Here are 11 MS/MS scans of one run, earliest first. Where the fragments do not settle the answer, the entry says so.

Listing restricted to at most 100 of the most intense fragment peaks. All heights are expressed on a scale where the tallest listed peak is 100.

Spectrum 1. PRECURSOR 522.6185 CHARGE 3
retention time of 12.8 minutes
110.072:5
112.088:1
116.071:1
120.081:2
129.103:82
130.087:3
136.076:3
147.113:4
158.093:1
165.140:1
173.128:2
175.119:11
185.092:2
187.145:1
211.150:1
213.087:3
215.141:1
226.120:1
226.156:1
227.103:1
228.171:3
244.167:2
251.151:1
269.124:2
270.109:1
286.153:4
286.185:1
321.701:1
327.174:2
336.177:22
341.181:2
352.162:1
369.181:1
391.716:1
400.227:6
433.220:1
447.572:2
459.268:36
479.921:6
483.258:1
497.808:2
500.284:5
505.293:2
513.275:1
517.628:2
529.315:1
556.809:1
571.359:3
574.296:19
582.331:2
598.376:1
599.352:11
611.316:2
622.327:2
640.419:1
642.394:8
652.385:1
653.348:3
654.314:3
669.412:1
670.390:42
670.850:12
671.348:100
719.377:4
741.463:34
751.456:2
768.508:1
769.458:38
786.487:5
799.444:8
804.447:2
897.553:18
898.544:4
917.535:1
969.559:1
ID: KPPMNSMR(me2)GGLPPR
P(correct): 0.35
Lower-ranked matches: anything else (0.65)
Measured neutral mass: 1564.834 Da
Assigned peaks: {"imm R-17": 112.088, "y1-17": 158.093, "y1": 175.119, "b2": 226.156, "y12(3+)": 447.572, "y13(3+)": 479.921, "y10(2+)": 556.809, "y11(2+)": 622.327, "y12(2+)": 670.850, "y13(2+)": 719.377}

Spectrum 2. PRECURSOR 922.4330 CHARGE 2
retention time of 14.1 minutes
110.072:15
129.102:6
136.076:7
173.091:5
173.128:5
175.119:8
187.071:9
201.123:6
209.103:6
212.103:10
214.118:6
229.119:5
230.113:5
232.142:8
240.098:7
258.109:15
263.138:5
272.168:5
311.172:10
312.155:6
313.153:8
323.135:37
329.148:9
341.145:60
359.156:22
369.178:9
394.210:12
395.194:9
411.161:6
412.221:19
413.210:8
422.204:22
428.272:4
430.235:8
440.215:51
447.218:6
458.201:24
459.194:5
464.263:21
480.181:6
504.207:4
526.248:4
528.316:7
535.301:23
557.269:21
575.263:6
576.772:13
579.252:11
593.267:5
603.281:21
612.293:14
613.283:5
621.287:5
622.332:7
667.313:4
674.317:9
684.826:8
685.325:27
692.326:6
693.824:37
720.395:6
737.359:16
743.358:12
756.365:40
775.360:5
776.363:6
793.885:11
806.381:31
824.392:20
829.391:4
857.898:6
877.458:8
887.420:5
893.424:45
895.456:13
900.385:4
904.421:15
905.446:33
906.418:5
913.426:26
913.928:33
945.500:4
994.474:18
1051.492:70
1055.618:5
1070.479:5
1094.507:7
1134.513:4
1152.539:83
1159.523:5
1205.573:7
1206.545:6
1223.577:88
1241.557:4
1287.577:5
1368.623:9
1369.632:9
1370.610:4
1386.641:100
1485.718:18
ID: EGATVYATGTHAQVED(-h2o)GR
P(correct): 0.55
Lower-ranked matches: EGATVYATGTHAQVE(-h2o)DGR (0.30)
Positional isomers that this scan does not fully resolve.
Measured neutral mass: 1842.851 Da
Assigned peaks, taking the likeliest candidate: {"imm H": 110.072, "imm Y": 136.076, "internal-AT": 173.091, "internal-TV-28": 173.128, "y1": 175.119, "b2": 187.071, "internal-TV": 201.123, "internal-HA": 209.103, "internal-VE": 229.119, "a3": 230.113, "y2": 232.142, "b3-18": 240.098, "b3": 258.109, "internal-VY": 263.138, "b4-18": 341.145, "b4": 359.156, "b5-18": 440.215, "y4": 458.201, "y10(2+)": 526.248, "y5": 557.269, "y11(2+)": 576.772, "b6-18": 603.281, "y12(2+)": 612.293, "b6": 621.287, "y6-18": 667.313, "b7-18": 674.317, "b14-18(2+)": 684.826, "y6": 685.325, "b7": 692.326, "y14(2+)": 743.358, "y7": 756.365, "b8-18": 775.360, "y15(2+)": 793.885, "y16(2+)": 829.391, "y17(2+)": 857.898, "y8": 893.424, "precursor-18(2+)": 913.426, "precursor-17(2+)": 913.928, "y9": 994.474, "y10": 1051.492, "b11-18": 1070.479, "y11-18": 1134.513, "y11": 1152.539, "b12": 1159.523, "y12-18": 1205.573, "y12-17": 1206.545, "y12": 1223.577, "y13-18": 1368.623, "b14-17": 1369.632, "y14": 1485.718}

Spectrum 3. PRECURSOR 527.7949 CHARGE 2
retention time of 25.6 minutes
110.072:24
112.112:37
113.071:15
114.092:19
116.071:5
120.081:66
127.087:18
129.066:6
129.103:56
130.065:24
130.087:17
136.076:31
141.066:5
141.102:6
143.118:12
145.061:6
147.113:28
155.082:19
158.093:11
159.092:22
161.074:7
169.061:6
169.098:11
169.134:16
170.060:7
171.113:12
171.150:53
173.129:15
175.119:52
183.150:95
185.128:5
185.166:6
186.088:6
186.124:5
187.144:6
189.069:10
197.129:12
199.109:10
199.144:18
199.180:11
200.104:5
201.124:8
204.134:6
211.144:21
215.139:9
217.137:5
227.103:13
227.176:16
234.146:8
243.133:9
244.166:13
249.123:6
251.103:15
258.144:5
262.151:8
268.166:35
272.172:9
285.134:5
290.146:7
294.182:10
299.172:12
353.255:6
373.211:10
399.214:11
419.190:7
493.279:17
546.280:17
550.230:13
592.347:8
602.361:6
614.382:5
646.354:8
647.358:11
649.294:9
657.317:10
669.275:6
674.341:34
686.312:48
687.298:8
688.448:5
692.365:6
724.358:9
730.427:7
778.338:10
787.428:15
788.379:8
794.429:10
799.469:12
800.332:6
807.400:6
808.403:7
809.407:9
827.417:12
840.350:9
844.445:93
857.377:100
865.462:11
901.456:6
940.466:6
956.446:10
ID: (+26)-ALGLQFHSR
P(correct): 0.80
Lower-ranked matches: anything else (0.20)
Measured neutral mass: 1053.575 Da
Assigned peaks: {"imm H": 110.072, "imm F": 120.081, "y1-17": 158.093, "y1": 175.119, "a2": 183.150, "b2": 211.144, "y2": 262.151, "b3": 268.166, "internal-GLQ": 299.172, "y3": 399.214, "y4": 546.280, "y5-17": 657.317, "y5": 674.341, "y6": 787.428, "y7-17": 827.417, "y7": 844.445}

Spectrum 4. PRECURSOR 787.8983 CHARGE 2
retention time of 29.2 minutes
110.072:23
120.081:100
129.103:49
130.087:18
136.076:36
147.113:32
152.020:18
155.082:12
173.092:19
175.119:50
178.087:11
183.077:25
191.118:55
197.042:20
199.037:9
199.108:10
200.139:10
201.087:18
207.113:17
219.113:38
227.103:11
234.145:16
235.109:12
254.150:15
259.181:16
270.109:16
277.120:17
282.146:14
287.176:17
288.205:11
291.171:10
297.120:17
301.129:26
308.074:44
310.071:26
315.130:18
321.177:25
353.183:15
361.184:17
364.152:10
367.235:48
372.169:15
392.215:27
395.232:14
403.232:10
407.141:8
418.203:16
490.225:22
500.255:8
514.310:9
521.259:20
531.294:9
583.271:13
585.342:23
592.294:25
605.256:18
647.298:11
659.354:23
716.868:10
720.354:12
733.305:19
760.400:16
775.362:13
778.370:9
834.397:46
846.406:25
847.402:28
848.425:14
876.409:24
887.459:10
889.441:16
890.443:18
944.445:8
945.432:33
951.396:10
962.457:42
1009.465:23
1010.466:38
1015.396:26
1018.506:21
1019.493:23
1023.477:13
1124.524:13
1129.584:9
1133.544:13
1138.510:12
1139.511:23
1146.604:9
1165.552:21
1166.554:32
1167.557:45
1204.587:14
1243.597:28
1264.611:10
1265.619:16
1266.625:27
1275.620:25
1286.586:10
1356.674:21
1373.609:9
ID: AFLD(-h2o)ALQNQAEASSK
P(correct): 0.85
Lower-ranked matches: anything else (0.15)
Formula: C68H107N19O24
Monoisotopic mass: 1573.7736 Da
Mass error: +5.3 ppm
Bonds covered: 12 of 14
Measured neutral mass: 1573.782 Da
Assigned peaks: {"imm F": 120.081, "y1-18": 129.103, "y1-17": 130.087, "y1": 147.113, "a2": 191.118, "b2": 219.113, "y2": 234.145, "internal-LD(-h2o)A": 282.146, "y3": 321.177, "y4": 392.215, "internal-LD(-h2o)AL": 395.232, "b5": 500.255, "y5": 521.259, "y6": 592.294, "y7": 720.354, "y8": 834.397, "y9-18": 944.445, "y9-17": 945.432, "y9": 962.457, "b11-17": 1166.554, "b11-17 13C": 1167.557, "y12": 1243.597, "y13": 1356.674}

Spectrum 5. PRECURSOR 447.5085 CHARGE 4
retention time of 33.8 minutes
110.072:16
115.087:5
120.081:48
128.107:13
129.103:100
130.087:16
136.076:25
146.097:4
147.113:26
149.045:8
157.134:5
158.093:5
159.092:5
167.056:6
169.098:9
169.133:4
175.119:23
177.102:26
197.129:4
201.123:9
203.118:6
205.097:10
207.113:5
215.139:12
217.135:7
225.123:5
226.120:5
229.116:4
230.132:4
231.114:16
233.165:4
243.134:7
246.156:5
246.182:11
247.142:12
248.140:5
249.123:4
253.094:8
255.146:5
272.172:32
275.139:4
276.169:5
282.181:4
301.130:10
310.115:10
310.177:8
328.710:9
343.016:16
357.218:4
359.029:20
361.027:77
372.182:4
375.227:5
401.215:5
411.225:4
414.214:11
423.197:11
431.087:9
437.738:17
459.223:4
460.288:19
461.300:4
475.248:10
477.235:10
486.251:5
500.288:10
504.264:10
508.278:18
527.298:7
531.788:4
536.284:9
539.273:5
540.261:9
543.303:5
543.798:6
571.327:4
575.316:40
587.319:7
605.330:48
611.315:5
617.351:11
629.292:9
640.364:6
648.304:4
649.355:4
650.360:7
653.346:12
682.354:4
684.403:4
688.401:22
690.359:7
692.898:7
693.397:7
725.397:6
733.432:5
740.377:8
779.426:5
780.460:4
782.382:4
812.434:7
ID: (+26)-TFKPAIQELKPPTYK
P(correct): 0.85
Lower-ranked matches: anything else (0.15)
Monoisotopic mass: 1786.0029 Da
Mass error: +1.1 ppm
Bonds covered: 11 of 14
Measured neutral mass: 1786.005 Da
Assigned peaks: {"imm F": 120.081, "y1-18": 129.103, "y1-17": 130.087, "imm Y": 136.076, "y1": 147.113, "a2": 247.142, "b2": 275.139, "internal-PAI": 282.181, "y2": 310.177, "y3": 411.225, "internal-PPTY": 459.223, "b4": 500.288, "y4": 508.278, "y9-18(2+)": 543.303, "y9-17(2+)": 543.798, "b5": 571.327, "y5-18": 587.319, "y5": 605.330, "b6": 684.403, "y12(2+)": 692.898, "y12(2+) 13C": 693.397, "y6": 733.432}

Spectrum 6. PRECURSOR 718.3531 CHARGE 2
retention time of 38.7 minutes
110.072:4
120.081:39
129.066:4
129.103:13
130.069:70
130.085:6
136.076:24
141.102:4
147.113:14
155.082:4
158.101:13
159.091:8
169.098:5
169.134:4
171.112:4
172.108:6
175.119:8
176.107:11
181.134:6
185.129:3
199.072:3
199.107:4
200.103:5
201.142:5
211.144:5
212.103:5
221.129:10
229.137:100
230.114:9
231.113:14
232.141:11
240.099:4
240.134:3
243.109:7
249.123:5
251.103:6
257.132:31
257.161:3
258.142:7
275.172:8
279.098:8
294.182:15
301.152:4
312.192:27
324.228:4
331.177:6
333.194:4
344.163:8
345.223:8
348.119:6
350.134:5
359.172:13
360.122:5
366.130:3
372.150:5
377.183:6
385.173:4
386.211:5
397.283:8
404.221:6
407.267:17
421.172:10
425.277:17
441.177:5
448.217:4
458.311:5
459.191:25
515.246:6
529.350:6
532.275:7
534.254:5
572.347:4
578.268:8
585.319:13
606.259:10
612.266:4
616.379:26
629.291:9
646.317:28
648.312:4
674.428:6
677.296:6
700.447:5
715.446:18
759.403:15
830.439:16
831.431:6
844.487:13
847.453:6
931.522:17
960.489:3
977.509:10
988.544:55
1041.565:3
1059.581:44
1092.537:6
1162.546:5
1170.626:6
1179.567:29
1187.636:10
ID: (+26)-VMSDFAINQEQK
P(correct): 0.90
Monoisotopic mass: 1434.6813 Da
Mass error: +7.2 ppm
Bonds covered: 9 of 11
Measured neutral mass: 1434.692 Da
Assigned peaks: {"imm F": 120.081, "y1-18": 129.103, "y1-17": 130.085, "y1": 147.113, "a2": 229.137, "b2": 257.132, "y2-18": 257.161, "y2-17": 258.142, "y2": 275.172, "b3": 344.163, "internal-SDF": 350.134, "internal-NQE": 372.150, "internal-SDFA": 421.172, "b4-18": 441.177, "b4": 459.191, "y4-17": 515.246, "y4": 532.275, "a5": 578.268, "b5": 606.259, "y5-17": 629.291, "y5": 646.317, "b6": 677.296, "y6": 759.403, "y7": 830.439, "y8-17": 960.489, "y8": 977.509, "y9": 1092.537, "y10-17": 1162.546, "y10": 1179.567}

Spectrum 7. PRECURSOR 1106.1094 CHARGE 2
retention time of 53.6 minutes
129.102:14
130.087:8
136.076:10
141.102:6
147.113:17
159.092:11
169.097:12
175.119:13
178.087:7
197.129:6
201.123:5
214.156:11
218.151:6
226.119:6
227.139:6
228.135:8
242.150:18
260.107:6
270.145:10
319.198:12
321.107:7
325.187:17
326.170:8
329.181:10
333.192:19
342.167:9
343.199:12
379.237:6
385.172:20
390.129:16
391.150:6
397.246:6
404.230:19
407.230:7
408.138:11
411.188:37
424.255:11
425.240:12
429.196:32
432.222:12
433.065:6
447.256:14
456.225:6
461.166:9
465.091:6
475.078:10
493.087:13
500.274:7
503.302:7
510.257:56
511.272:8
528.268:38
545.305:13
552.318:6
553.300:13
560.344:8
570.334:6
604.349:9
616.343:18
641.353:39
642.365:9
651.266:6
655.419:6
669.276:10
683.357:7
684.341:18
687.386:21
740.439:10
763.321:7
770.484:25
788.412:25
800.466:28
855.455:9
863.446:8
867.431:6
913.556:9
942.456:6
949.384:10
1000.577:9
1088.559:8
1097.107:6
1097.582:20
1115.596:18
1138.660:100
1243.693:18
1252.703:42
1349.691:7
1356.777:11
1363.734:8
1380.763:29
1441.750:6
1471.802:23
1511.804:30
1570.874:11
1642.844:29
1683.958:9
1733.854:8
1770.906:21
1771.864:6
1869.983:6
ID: (+26)-ISDSVLVDIKDTEPLIQTAK
P(correct): 0.90
Monoisotopic mass: 2210.2046 Da
Mass error: -0.2 ppm
Bonds covered: 16 of 19
Measured neutral mass: 2210.204 Da
Assigned peaks: {"y1-18": 129.102, "y1-17": 130.087, "y1": 147.113, "y2-17": 201.123, "y2": 218.151, "b2": 227.139, "y3": 319.198, "internal-IQT-18": 325.187, "b3": 342.167, "internal-IQT": 343.199, "b4-18": 411.188, "b4": 429.196, "y4": 447.256, "a5": 500.274, "b5-18": 510.257, "b5": 528.268, "y5": 560.344, "b6": 641.353, "y6-18": 655.419, "y7": 770.484, "b8": 855.455, "y9": 1000.577, "precursor-18(2+)": 1097.107, "y10": 1115.596, "y11": 1243.693, "y12": 1356.777, "b13": 1441.750, "y13": 1471.802, "y14": 1570.874, "y15": 1683.958}

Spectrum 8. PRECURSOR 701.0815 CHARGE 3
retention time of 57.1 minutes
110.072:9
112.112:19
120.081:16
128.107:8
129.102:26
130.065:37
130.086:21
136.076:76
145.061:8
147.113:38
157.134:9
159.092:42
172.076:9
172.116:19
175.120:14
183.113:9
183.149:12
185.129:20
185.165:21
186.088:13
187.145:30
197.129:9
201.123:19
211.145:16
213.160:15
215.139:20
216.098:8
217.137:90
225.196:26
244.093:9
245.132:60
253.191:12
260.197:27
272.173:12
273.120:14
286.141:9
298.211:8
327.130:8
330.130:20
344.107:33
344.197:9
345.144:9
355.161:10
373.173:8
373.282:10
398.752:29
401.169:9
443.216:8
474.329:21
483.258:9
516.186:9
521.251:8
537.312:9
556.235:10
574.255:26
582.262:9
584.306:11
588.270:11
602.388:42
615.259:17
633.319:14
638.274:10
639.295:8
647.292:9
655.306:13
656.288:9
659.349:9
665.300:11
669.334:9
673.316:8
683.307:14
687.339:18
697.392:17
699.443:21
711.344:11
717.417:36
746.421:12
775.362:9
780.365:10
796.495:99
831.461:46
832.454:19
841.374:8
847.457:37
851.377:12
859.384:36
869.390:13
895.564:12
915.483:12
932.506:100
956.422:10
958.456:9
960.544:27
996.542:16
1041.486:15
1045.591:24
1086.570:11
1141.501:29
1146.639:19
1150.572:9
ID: LVN(deam)QQLLADPLVPPQLTIK
P(correct): 0.65
Lower-ranked matches: LVNQQ(deam)LLADPLVPPQLTIK (0.15); LVNQ(deam)QLLADPLVPPQLTIK (0.15)
Positional isomers that this scan does not fully resolve.
Measured neutral mass: 2100.223 Da
Assigned peaks, taking the likeliest candidate: {"y1-18": 129.102, "y1-17": 130.086, "y1": 147.113, "a2": 185.165, "b2": 213.160, "y2": 260.197, "y7(2+)": 398.752, "y4": 474.329, "b5": 584.306, "y5": 602.388, "b6": 697.392, "y6": 699.443, "y7": 796.495, "y8": 895.564, "b9": 996.542}

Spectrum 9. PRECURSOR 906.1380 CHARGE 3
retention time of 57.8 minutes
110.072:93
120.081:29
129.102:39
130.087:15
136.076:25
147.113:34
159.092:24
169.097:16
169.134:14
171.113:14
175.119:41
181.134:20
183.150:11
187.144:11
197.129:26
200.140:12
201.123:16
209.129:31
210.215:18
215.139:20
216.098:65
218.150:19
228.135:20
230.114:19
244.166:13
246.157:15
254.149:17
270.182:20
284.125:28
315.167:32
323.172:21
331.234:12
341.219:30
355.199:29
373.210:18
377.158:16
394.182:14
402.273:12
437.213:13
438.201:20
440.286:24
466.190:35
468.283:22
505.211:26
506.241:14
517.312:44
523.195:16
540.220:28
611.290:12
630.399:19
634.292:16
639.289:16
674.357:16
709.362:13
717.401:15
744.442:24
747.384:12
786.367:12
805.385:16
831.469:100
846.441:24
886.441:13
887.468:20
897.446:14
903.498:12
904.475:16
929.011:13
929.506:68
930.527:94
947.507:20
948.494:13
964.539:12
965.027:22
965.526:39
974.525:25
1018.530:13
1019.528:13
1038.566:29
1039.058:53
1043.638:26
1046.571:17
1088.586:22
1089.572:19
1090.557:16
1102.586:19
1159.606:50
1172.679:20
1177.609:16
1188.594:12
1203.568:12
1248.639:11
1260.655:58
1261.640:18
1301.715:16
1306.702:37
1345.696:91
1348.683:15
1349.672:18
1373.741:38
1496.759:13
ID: GTITIQDTGIGM(ox)T(-h2o)QEELVSNLGTIAR
P(correct): 0.30
Lower-ranked matches: GTITIQDT(-h2o)GIGM(ox)TQEELVSNLGTIAR (0.25); GTITIQD(-h2o)TGIGM(ox)TQEELVSNLGTIAR (0.25); anything else (0.20)
Positional isomers that this scan does not fully resolve.
Measured neutral mass: 2715.392 Da
Assigned peaks, taking the likeliest candidate: {"y1": 175.119, "internal-GIG": 228.135, "a3": 244.166, "y2": 246.157, "b3-18": 254.149, "internal-SNL": 315.167, "b4-18": 355.199, "b4": 373.210, "b5-18": 468.283, "y5": 517.312, "y6": 630.399, "y7": 744.442, "y8": 831.469, "b9": 887.468, "y9": 930.527, "y10": 1043.638, "y11": 1172.679, "y12": 1301.715}

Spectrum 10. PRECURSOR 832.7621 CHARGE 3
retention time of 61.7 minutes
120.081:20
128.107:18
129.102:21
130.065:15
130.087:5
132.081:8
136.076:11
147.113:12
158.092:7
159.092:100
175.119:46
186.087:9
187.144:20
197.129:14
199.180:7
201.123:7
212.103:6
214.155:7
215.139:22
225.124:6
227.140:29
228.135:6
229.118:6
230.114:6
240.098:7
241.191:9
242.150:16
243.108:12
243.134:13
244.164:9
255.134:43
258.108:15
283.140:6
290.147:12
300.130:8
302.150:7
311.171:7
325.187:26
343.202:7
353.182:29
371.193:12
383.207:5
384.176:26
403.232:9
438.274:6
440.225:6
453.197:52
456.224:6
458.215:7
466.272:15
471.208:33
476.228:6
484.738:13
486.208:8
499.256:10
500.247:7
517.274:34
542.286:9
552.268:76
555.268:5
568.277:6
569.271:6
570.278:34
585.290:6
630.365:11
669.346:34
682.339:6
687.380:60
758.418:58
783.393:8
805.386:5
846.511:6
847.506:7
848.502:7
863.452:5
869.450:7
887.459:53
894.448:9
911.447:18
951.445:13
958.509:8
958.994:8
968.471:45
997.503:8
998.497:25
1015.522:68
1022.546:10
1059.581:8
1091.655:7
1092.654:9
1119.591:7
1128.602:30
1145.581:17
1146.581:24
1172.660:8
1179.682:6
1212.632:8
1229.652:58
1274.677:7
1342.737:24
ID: (+26)-VEESVVNQGWITLQEAGINLDR
P(correct): 0.85
Lower-ranked matches: anything else (0.15)
Monoisotopic mass: 2495.2656 Da
Mass error: -0.5 ppm
Bonds covered: 20 of 21
Measured neutral mass: 2495.264 Da
Assigned peaks: {"y1-17": 158.092, "imm W": 159.092, "y1": 175.119, "internal-QG": 186.087, "internal-IT-28": 187.144, "internal-IT-18": 197.129, "internal-LD-28": 201.123, "internal-LQ-28": 214.155, "internal-IT": 215.139, "a2": 227.140, "internal-IN": 228.135, "internal-LD": 229.118, "internal-QE-28": 230.114, "internal-QE-18": 240.098, "internal-LQ": 242.150, "internal-NQ": 243.108, "b2": 255.134, "internal-QE": 258.108, "y2": 290.147, "internal-NQG": 300.130, "internal-LQE-18": 353.182, "internal-LQE": 371.193, "b3": 384.176, "y3": 403.232, "b4-18": 453.197, "b4": 471.208, "internal-NQGW": 486.208, "y4-17": 500.247, "y4": 517.274, "a5": 542.286, "b5-18": 552.268, "b5": 570.278, "y5": 630.365, "b6": 669.346, "y6": 687.380, "y7": 758.418, "b7": 783.393, "y8-18": 869.450, "y8": 887.459, "b8": 911.447, "b9-17": 951.445, "b9": 968.471, "y9-18": 997.503, "y9-17": 998.497, "y9": 1015.522, "y10": 1128.602, "y11-17": 1212.632, "y11": 1229.652, "y12": 1342.737}

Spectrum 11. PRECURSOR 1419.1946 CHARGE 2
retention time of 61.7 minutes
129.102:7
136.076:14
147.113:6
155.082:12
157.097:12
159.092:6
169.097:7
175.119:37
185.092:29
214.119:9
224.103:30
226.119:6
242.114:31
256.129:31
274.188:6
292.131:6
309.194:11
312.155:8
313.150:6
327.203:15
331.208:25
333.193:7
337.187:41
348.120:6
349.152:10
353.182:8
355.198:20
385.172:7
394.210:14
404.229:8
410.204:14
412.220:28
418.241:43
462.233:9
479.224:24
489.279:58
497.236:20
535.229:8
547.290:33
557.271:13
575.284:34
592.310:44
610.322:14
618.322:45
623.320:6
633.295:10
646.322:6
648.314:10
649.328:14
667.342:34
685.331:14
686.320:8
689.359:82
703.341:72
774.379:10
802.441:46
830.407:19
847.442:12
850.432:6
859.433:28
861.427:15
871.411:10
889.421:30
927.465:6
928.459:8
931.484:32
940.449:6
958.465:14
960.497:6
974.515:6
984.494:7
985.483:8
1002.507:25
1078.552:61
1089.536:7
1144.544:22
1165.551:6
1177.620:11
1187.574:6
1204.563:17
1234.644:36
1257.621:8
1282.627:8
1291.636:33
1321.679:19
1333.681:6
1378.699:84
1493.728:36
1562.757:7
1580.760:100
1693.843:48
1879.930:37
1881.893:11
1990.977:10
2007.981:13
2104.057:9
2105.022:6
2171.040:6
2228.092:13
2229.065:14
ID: (+26)-SAAPGSLGYQWLSDGSGVFEIAEASGVR
P(correct): 0.80
Lower-ranked matches: anything else (0.20)
Measured neutral mass: 2836.375 Da
Assigned peaks: {"imm Y": 136.076, "internal-PG": 155.082, "a2": 157.097, "imm W": 159.092, "internal-AP": 169.097, "y1": 175.119, "b2": 185.092, "internal-PGS-18": 224.103, "internal-APG": 226.119, "internal-PGS": 242.114, "b3": 256.129, "y2": 274.188, "internal-YQ": 292.131, "internal-APGS": 313.150, "y3": 331.208, "internal-GYQ": 349.152, "b4": 353.182, "internal-PGSL": 355.198, "b5": 410.204, "internal-PGSLG": 412.220, "y4": 418.241, "internal-LGYQ": 462.233, "b6-18": 479.224, "y5": 489.279, "b6": 497.236, "internal-GYQW": 535.229, "internal-PGSLGY": 575.284, "b7-18": 592.310, "b7": 610.322, "y6": 618.322, "b8-18": 649.328, "b8": 667.342, "y7": 689.359, "y8": 802.441, "b9": 830.407, "y9": 931.484, "b10": 958.465, "y10": 1078.552, "b11": 1144.544, "y11": 1177.620, "y12": 1234.644, "b12": 1257.621, "y25-18(2+)": 1282.627, "y25(2+)": 1291.636, "y13": 1321.679, "y14": 1378.699, "y15": 1493.728, "y16-18": 1562.757, "y16": 1580.760, "y17": 1693.843, "y18": 1879.930, "y19": 2007.981, "y20": 2171.040}

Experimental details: Species sampled: Homo sapiens. Experimental condition: strain: HEK293T; material: cells; treatment: bait: NME4. Cleavage enzyme: trypsin. Acquisition details: instrument Q Exactive HF, fragmentation HCD.